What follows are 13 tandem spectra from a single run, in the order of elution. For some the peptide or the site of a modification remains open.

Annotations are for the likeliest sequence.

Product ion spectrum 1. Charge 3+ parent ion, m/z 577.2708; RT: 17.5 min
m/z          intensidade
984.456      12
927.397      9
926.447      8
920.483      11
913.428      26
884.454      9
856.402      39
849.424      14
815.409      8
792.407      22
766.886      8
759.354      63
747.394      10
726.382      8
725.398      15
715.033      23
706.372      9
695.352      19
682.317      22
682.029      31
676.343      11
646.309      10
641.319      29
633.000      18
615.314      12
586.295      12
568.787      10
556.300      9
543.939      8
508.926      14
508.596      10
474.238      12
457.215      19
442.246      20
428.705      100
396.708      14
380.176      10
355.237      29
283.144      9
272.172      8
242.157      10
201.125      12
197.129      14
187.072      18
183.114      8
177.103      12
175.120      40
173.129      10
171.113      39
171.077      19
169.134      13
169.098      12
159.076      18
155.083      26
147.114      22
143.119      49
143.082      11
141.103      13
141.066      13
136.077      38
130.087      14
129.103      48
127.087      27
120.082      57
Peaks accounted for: none made
Ranked matches: no confident match

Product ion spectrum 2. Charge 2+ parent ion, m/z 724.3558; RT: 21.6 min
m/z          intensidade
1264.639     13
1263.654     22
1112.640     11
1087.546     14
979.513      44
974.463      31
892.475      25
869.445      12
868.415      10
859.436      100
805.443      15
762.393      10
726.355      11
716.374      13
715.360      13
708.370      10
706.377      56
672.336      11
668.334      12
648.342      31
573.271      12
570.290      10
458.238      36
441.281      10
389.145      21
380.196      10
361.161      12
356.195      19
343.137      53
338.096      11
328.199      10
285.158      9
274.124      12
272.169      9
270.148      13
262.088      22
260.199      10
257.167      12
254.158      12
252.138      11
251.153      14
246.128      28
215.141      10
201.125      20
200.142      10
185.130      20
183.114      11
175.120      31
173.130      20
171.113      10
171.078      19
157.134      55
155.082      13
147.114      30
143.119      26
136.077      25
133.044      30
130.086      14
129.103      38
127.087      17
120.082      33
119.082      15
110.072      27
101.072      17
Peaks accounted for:
y1+: 147.114
y5+: 648.342
y6+: 762.393
y7+: 859.436
y8+: 974.463
y9+: 1087.546
b2+: 201.125
b3+: 361.161
y1-H2O+: 129.103
y1-NH3+: 130.086
b2-H2O+: 183.114
a2+: 173.130
parent-H2O++: 715.360
immonium F: 120.082
immonium C(cam): 133.044
Ranked matches: {"VTC[Carbamidomethyl]IDPNPNFE[Methyl]K": "probable"}
Error: +10.9 ppm
Stretches of unproven order: V1-T2, P8-E11

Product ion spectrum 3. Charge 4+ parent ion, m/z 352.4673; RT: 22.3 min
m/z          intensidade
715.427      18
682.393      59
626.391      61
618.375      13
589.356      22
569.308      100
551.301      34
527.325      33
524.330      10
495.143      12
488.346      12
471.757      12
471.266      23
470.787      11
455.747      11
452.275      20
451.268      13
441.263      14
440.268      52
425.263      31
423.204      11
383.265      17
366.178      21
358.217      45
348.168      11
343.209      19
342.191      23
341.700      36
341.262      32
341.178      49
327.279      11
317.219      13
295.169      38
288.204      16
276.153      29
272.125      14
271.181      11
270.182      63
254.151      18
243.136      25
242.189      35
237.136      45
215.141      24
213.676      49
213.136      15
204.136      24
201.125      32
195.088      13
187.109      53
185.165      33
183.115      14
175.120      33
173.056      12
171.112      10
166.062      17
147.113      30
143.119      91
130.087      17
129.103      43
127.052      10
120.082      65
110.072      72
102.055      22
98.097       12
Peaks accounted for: none made
Ranked matches: no reliable match

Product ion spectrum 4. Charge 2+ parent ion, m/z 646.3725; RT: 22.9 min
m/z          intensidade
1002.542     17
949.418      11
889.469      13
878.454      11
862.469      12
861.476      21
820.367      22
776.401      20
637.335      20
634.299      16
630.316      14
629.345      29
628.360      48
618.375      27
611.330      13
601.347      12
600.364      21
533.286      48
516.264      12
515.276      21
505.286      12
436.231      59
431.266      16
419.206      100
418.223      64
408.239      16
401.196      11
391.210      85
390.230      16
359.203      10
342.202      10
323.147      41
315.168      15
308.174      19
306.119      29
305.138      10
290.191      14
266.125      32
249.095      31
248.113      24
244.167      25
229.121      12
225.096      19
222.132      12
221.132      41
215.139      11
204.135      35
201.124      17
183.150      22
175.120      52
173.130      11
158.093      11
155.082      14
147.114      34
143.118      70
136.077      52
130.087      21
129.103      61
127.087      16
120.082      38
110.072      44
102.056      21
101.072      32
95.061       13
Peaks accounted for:
y1+: 147.114
y2+: 204.135
y4+: 431.266
y8+: 889.469
y9+: 1002.542
b2+: 290.191
b7+: 861.476
y1-H2O+: 129.103
y1-NH3+: 130.087
y3-NH3+: 315.168
y8-H2O++: 436.231
immonium Q: 101.072
immonium E: 102.056
immonium F: 120.082
Ranked matches: {"FK[Methyl]LITEDVQGK": "probable"}
Error: +9.4 ppm
Stretches of unproven order: F1-K2, I4-D7, V8-Q9

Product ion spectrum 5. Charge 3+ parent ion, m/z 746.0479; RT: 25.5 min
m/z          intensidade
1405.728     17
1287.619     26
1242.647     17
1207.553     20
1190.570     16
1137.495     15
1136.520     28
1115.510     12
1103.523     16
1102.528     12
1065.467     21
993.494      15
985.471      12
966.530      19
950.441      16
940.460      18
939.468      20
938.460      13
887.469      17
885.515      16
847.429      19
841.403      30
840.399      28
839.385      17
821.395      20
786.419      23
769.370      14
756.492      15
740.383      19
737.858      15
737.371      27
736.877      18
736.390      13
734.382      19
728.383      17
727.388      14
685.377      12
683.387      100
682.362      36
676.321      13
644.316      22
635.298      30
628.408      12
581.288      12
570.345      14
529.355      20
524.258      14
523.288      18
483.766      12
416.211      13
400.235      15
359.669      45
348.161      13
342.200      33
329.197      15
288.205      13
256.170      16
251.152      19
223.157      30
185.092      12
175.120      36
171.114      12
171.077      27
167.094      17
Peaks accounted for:
y1+: 175.120
y2+: 288.205
y5+: 529.355
y8+: 885.515
y11+: 1242.647
y12+: 1405.728
y17++: 993.494
b2+: 251.152
b6++: 359.669
b7++: 416.211
a2+: 223.157
Ranked matches: {"HIDSAH[Carbamidomethyl]LYNNEEQVGLAIR": "likely"}

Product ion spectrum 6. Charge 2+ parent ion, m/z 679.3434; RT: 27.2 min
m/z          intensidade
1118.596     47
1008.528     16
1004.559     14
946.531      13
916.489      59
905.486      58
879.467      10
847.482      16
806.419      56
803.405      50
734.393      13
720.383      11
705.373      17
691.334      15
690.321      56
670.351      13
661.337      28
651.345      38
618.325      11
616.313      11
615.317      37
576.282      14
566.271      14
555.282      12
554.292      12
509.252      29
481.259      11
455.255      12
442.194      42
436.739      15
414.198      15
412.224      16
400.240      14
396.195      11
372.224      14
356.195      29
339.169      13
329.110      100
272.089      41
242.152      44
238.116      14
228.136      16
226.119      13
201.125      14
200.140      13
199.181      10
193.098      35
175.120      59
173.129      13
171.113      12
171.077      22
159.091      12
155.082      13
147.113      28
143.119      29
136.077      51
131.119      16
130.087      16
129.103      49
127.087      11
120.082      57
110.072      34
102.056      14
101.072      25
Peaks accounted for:
y1+: 175.120
y5+: 576.282
y6+: 690.321
y7+: 803.405
y8+: 916.489
b3+: 272.089
b4+: 329.110
b5+: 442.194
b6+: 555.282
a5+: 414.198
GGI internal: 228.136
immonium Q: 101.072
immonium E: 102.056
Ranked matches: {"[Formyl]-GEGGILINSQGER": "probable"}
Error: +6.5 ppm
Stretches of unproven order: G1-G3, S9-E12

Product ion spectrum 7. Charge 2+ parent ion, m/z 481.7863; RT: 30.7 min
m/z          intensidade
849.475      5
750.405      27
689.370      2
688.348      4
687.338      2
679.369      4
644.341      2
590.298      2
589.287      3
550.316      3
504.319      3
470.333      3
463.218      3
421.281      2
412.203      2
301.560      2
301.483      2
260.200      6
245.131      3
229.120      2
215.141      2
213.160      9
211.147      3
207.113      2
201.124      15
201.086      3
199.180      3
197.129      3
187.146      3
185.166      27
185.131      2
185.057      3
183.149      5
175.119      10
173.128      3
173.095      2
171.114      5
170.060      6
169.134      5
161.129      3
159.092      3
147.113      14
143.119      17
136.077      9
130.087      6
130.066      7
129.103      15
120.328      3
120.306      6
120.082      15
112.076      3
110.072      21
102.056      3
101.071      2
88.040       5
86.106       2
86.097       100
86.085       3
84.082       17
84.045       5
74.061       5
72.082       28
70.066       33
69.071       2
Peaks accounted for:
y1+: 147.113
y2+: 260.200
y5+: 679.369
y6+: 750.405
y7+: 849.475
b2+: 213.160
y1-H2O+: 129.103
y1-NH3+: 130.087
a2+: 185.166
VA-CO internal: 143.119
VA internal: 171.114
AE internal: 201.086
immonium V: 72.082
immonium E-H2O: 84.045
immonium K-NH3: 84.082
immonium L/I: 86.097
immonium E: 102.056
immonium F: 120.082
Ranked matches: {"IVAEE[Methyl]FLK": "possible", "IVAE[Methyl]EFLK": "unlikely"}
Positional isomers that this scan does not fully resolve.

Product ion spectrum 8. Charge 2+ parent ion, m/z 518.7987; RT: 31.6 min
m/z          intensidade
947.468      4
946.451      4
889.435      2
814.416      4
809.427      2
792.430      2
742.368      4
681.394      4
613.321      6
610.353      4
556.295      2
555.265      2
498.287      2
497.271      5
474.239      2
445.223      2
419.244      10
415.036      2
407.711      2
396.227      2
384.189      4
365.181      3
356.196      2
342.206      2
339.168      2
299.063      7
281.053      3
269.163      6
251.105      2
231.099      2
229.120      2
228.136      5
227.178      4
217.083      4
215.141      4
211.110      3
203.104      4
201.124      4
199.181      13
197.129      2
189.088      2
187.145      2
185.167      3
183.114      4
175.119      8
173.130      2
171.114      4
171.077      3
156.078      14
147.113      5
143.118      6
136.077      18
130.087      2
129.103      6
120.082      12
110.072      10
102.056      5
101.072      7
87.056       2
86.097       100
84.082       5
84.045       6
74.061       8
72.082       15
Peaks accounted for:
y1+: 156.078
y2+: 269.163
y3+: 384.189
y4+: 497.271
y5+: 610.353
y6+: 681.394
b2+: 228.136
b3+: 356.196
y7-NH3+: 792.430
y7-H2O++: 396.227
b2-NH3+: 211.110
b3-NH3+: 339.168
LL-CO internal: 199.181
LD-CO internal: 201.124
LL internal: 227.178
LD internal: 229.120
LLD internal: 342.206
immonium Q-NH3: 84.045
immonium L/I: 86.097
immonium N: 87.056
immonium Q: 101.072
immonium H: 110.072
Ranked matches: {"LNQALLDLH": "confident"}
Error: +11.1 ppm
Cleavage: one end was not made by the enzyme
Stretches of unproven order: L1-N2

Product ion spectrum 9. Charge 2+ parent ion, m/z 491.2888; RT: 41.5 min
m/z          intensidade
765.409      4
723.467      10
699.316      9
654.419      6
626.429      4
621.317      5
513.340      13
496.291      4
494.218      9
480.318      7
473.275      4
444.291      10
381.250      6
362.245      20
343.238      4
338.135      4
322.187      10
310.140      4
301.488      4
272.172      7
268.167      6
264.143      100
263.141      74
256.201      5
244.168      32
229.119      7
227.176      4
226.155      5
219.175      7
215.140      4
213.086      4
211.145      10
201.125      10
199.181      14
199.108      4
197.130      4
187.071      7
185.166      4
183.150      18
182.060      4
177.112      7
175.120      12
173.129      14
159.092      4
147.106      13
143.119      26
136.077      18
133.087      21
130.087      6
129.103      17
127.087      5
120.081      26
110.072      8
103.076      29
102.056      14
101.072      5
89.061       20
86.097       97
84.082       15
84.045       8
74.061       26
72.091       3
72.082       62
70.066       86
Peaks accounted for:
y2+: 244.168
y3+: 343.238
y5+: 513.340
y6+: 626.429
y7++: 362.245
y1-H2O+: 129.103
y1-NH3+: 130.087
y2-H2O+: 226.155
b3-H2O+: 338.135
PIG internal: 268.167
PIGL internal: 381.250
immonium P: 70.066
immonium V: 72.082
immonium T: 74.061
immonium E-H2O: 84.045
immonium K-NH3: 84.082
immonium L/I: 86.097
immonium E: 102.056
Ranked matches: {"[Formyl]-ETPIGLVPK": "likely"}

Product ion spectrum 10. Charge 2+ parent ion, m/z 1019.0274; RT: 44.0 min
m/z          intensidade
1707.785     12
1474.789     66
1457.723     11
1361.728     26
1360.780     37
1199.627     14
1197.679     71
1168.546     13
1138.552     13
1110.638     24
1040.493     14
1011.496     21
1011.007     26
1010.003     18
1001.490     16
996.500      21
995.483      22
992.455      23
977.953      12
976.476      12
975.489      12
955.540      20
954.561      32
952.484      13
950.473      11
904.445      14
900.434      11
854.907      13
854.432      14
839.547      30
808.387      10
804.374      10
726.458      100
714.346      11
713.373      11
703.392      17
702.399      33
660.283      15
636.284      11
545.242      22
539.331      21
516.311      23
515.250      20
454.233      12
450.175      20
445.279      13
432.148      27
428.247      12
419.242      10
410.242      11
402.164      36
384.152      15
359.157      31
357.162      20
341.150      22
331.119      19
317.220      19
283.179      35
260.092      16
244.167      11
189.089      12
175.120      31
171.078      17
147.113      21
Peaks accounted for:
y1+: 147.113
y3+: 317.220
y4+: 445.279
y5+: 516.311
y7+: 726.458
y8+: 839.547
y9+: 954.561
y10+: 1110.638
y11+: 1197.679
y13+: 1474.789
y17++: 975.489
b2+: 189.089
y4-NH3+: 428.247
b2-H2O+: 171.078
b4-H2O+: 432.148
b5-H2O+: 545.242
parent-H2O++: 1010.003
SK[Formyl]D internal: 359.157
PLAQ internal: 410.242
Ranked matches: {"STC[Carbamidomethyl]TINYSK[Formyl]DLPLAQGIK": "probable"}
Error: +7.6 ppm
Stretches of unproven order: C3-I5, N6-Y7, P12-L13, G16-I17

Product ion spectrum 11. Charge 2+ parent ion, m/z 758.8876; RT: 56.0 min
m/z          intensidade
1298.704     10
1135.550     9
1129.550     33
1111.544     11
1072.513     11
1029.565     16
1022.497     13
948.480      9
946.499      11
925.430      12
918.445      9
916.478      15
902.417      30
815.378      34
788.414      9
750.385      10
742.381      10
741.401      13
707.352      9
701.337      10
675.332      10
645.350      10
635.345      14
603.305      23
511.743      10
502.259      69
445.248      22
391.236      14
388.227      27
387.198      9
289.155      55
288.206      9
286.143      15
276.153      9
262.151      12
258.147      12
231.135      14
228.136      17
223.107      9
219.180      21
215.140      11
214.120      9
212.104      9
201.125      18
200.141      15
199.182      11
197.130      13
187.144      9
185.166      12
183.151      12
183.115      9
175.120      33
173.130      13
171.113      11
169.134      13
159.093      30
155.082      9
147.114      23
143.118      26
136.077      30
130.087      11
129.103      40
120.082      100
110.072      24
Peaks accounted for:
y1+: 147.114
y2+: 276.153
y5+: 603.305
y7+: 815.378
y8+: 902.417
y10+: 1072.513
y11+: 1129.550
b2+: 289.155
b3+: 388.227
b4+: 445.248
b5+: 502.259
y1-H2O+: 129.103
y1-NH3+: 130.087
y2-H2O+: 258.147
y11-H2O+: 1111.544
parent-NH3++: 750.385
GL-CO internal: 143.118
GL internal: 171.113
LS-CO internal: 173.130
LS-H2O internal: 183.115
LS internal: 201.125
VGG internal: 214.120
GGL internal: 228.136
immonium F: 120.082
Ranked matches: {"[Formyl]-IFVGGLSPDTPEEK": "probable"}
Error: +9.9 ppm
Stretches of unproven order: I1-F2, P8-D9, T10-E12

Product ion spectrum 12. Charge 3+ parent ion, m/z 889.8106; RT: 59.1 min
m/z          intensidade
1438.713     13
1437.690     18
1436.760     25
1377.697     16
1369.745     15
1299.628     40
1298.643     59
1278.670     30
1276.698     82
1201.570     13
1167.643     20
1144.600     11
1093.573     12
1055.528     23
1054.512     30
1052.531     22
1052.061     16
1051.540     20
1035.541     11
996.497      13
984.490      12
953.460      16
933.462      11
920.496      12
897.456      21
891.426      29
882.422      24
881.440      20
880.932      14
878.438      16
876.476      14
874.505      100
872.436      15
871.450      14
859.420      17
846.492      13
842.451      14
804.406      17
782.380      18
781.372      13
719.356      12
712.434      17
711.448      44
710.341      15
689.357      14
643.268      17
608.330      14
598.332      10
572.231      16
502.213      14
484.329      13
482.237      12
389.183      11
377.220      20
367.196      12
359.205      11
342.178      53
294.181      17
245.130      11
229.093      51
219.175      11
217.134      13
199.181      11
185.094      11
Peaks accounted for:
y3+: 367.196
y6+: 710.341
y7+: 781.372
y8+: 882.422
y9+: 953.460
y10+: 1054.512
y11+: 1201.570
y12+: 1298.643
y17++: 897.456
y19++: 1035.541
b7+: 711.448
b8+: 874.505
b21++: 1093.573
y20-NH3++: 1055.528
PPV internal: 294.181
Ranked matches: {"K[Methyl]VDIAGIYPPVTTPFTATAEVDYGK": "likely", "KVD[Methyl]IAGIYPPVTTPFTATAEVDYGK": "unlikely"}
Positional isomers that this scan does not fully resolve.

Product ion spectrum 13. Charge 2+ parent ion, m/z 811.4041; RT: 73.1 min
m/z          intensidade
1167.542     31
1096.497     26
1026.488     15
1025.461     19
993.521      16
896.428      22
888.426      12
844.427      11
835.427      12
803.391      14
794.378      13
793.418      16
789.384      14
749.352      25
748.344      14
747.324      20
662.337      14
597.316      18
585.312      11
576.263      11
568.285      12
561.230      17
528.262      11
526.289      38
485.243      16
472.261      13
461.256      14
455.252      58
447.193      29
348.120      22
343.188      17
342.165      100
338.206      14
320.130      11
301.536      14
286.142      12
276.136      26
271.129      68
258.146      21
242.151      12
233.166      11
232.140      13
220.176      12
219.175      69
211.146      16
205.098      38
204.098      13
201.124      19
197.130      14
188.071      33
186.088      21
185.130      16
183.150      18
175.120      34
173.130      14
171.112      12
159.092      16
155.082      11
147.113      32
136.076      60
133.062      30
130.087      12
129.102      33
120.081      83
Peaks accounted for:
y1+: 147.113
y3+: 461.256
y5+: 662.337
y6+: 749.352
y7+: 896.428
y8+: 1025.461
y9+: 1096.497
y10+: 1167.542
b2+: 271.129
b3+: 342.165
b4+: 455.252
b5+: 526.289
b6+: 597.316
y1-H2O+: 129.102
y1-NH3+: 130.087
y2-NH3+: 258.146
AL internal: 185.130
immonium F: 120.081
immonium W: 159.092
Ranked matches: {"[Formyl]-LEALAAEFSSNWQK": "probable"}
Error: +9.4 ppm
Stretches of unproven order: L1-E2, S10-N11, W12-Q13

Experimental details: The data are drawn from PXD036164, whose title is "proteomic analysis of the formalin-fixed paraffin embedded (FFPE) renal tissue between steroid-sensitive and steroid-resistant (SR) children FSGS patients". Material from Homo sapiens was analysed. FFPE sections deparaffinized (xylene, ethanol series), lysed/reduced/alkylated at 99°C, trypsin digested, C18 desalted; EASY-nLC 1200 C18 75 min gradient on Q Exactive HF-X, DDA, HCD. Recorded for this sample: material: kidney biopsy, formalin-fixed paraffin-embedded; clinical group: focal segmental glomerulosclerosis (children). Digest: trypsin. Fragmented using HCD.